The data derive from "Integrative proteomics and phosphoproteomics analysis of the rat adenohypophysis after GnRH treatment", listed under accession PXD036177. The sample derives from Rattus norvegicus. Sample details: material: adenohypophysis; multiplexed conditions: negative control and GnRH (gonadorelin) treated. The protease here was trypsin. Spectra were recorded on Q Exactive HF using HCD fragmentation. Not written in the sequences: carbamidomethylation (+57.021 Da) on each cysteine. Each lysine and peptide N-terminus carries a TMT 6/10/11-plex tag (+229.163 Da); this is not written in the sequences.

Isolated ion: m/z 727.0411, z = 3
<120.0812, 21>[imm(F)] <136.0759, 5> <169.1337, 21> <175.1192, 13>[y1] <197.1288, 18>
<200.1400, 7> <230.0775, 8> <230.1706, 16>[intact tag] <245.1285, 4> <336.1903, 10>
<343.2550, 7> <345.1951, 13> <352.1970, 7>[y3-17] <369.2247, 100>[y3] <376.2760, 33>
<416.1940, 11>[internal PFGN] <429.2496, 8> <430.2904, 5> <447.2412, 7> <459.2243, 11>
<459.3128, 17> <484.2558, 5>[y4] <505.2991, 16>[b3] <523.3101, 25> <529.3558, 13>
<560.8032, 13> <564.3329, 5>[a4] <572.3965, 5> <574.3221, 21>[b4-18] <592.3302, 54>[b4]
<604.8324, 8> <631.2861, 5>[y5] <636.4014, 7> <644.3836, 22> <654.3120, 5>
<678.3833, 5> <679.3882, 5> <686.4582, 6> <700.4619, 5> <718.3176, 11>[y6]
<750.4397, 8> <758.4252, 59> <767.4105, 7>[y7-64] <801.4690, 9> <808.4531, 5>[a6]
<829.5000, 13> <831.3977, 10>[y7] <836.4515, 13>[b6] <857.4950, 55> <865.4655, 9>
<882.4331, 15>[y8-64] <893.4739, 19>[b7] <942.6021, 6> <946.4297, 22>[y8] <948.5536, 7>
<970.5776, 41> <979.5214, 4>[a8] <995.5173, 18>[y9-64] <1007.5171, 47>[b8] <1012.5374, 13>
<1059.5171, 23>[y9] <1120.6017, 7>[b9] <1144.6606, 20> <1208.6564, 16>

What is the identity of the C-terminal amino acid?
Arginine, i.e. R.

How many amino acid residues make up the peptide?
It contains 18 residues.

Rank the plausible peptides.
{"GAFSPFGNIIDLSM[Oxidation]DPPR": 0.99}